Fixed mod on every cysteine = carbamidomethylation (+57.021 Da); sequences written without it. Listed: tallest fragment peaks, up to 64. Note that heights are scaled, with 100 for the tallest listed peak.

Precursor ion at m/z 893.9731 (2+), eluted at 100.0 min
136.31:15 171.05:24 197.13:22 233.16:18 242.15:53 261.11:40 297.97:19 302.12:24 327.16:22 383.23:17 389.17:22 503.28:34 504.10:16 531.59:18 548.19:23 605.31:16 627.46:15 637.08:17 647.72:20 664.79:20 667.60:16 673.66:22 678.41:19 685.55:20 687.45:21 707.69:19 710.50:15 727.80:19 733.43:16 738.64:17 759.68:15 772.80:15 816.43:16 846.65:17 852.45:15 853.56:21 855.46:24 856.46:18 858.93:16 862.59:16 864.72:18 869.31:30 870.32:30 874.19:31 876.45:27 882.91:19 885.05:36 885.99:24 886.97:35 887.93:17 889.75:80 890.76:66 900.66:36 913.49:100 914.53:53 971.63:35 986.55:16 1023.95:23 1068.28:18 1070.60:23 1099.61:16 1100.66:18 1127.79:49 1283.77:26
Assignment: IGALFDAWPEAIGLGEK
Confidence: 0.90
Elemental formula: C84H127N19O24 | Explained intensity: 26% | Cleavages seen: 7 of 16 | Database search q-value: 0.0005 | Source protein: Adenine deaminase (ade, A0AAX3WAQ3) | Protein positions: 174-190 | Taxon: Methylorubrum extorquens | Neutral mass: 1785.932 Da | Stretches of unproven order: I1-G2, L4-A7, A11-I12, G13-K17
Peak annotations: 913.49 [y9]; 914.53 [y9+i]; 242.15 [b3]; 885.05 [prec-18(2+)]; 971.63 [b9]; 503.28 [y5]; 171.05 [b2]; 327.16 [a4]; 687.45 [y7]; 1100.66 [b10]; 816.43 [y8]; 1099.61 [y10]

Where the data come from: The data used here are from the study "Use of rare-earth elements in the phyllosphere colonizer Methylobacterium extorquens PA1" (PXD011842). The material is from Methylorubrum extorquens PA1. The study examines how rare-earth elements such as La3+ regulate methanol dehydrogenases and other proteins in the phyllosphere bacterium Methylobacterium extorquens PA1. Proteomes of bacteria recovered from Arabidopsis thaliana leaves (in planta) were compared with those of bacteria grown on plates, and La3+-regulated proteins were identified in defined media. Experimental condition: strain: PA1; material: bacterial cells; setting: in planta (Arabidopsis thaliana phyllosphere). For digestion, trypsin was used. Acquired on Orbitrap Fusion with HCD. Fragment m/z values are accurate only to about 0.5.